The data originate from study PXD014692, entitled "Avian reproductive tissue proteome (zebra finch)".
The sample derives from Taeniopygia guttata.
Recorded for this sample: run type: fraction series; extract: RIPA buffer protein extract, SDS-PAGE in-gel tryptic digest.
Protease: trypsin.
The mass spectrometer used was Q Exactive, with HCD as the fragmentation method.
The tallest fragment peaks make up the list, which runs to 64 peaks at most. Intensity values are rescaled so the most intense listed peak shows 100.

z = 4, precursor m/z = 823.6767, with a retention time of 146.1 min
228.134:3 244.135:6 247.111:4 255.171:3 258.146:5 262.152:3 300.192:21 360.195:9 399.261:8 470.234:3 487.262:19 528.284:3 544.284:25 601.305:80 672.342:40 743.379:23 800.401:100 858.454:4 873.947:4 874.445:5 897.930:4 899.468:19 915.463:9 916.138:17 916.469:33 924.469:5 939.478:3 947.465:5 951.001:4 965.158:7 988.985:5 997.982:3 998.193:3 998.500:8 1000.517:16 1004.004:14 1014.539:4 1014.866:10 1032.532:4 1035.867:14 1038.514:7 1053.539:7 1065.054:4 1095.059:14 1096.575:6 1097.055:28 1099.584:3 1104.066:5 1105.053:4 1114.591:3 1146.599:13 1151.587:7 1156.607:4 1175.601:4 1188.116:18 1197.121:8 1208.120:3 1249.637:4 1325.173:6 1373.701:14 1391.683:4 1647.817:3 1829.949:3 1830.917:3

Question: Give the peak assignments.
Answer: 262.15 [y2], 487.26 [y5], 244.14 [y5^2], 544.28 [y6], 601.31 [y7], 672.34 [y8], 743.38 [y9], 800.40 [y10], 899.47 [y11], 1000.52 [y12], 1099.58 [y13], 1391.68 [y15], 1208.12 [y25^2], 1325.17 [y27^2], 1373.70 [y28^2], 916.14 [y28^3], 1035.87 [y31^3], 300.19 [b3], 399.26 [b4], 951.00 [b18^2], 1032.53 [b19^2], 1097.06 [b20^2], 1146.60 [b21^2], 1197.12 [b22^2], 470.23 [y5-NH3], 528.28 [b5-H2O], 1188.12 [b22-H2O^2], 228.13 [int. VGA], 247.11 [int. VM[Oxidation]], 258.15 [int. TVG], 360.20 [int. LVM[Oxidation]], 916.47 [y28^3 iso1]

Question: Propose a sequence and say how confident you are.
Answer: SVLVM[Oxidation]PPHIAAERPLTGDYEVTVGAAGGPGASR
Posterior probability: 99%
Alternative assignments: -

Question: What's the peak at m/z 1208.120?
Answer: m/z 1208.120 is assigned as y25^2, that is, the last 25 residues (IAAERPLTGDYEVTVGAAGGPGASR), charge 2+.

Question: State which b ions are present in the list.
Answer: b3, b4, b18, b19, b20, b21 and b22.

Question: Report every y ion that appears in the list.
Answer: y2, y5, y6, y7, y8, y9, y10, y11, y12, y13, y15, y25, y27, y28 and y31.